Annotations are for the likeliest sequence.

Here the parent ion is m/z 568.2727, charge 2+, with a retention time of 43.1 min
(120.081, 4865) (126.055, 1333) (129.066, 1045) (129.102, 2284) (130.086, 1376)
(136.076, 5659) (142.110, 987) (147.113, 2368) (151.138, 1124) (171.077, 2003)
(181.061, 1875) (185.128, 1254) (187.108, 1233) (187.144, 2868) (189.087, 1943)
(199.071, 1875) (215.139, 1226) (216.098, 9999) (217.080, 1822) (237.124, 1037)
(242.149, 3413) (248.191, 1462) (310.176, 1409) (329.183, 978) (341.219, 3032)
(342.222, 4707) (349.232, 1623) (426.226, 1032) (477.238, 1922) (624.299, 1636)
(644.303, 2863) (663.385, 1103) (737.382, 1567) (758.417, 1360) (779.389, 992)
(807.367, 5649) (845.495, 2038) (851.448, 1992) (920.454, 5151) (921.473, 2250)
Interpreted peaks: 136.08 = imm. Y; 185.13 = y1; 199.07 = b2-NH3; 216.10 = b2; 242.15 = y2; 329.18 = b3; 644.30 = y5; 807.37 = y6; 920.45 = y7
Match: SQIYTWDGR(+10.01)
How sure: 0.99
Calculated mass: 1134.5333 Da; Precursor error: -2.2 ppm; Bonds covered: 5 of 8; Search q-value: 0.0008; Protein: Cap-specific mRNA (nucleoside-2'-O-)-methyltransferase 1 (CMTR1, Q8N1G2); Organism: Homo sapiens; Precursor neutral mass: 1134.531 Da; Order not fixed by the main ion series: S1-Q2, T5-D7

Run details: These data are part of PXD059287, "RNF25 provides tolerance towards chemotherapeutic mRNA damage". Origin (species): Homo sapiens. Sample conditions: strain: HAP1; material: cells; dose: 5 µM; time: 4 hours; extract: diGly (ubiquitin remnant) peptide enrichment. Digestion enzyme: trypsin. For these measurements the instrument was Q Exactive Plus and fragmentation was done by HCD.